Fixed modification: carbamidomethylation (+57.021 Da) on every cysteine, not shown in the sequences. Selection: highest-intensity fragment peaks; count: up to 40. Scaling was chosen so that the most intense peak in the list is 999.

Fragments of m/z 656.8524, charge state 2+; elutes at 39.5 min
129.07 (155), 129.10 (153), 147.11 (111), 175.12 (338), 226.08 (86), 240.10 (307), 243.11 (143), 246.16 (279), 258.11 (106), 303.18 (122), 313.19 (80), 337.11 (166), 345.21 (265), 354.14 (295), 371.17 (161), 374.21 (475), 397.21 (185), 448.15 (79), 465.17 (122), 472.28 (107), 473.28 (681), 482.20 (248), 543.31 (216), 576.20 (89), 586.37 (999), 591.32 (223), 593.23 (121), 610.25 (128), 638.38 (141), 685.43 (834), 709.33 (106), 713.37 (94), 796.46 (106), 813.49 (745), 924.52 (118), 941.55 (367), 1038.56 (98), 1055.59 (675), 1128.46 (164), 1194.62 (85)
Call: EQNQQVIVAQR, 99%
Intensity explained: 71% | Backbone bonds with an ion: 9 of 10 | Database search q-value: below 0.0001 | Protein match: Coiled-coil domain-containing protein 39 (g.26357, A0A1B6ELZ2) | Location: 70-80 | Neutral mass: 1311.690 Da | Order taken from the database: E1-Q2
Annotation: 586.37 (y5), 685.43 (y6), 813.49 (y7), 473.28 (y4), 1055.59 (y9), 374.21 (y3), 941.55 (y8), 175.12 (y1), 240.10 (b2-H2O), 354.14 (b3-H2O), 482.20 (b4-H2O), 371.17 (internal-QNQ), 243.11 (internal-QN), 610.25 (b5-H2O), 303.18 (y2), 924.52 (y8-NH3), 258.11 (b2), 709.33 (b6-H2O), 796.46 (y7-NH3), 1038.56 (y9-NH3)

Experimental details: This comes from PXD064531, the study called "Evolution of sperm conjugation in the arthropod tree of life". Conditions of this sample: organism: Cuerna striata; material: spermatostyles (pooled from several males); extract: SDS-PAGE gel slice, in-gel tryptic digest; fraction: gel slice 3. For digestion, trypsin was used. Mass spectrometer: Orbitrap Fusion Lumos.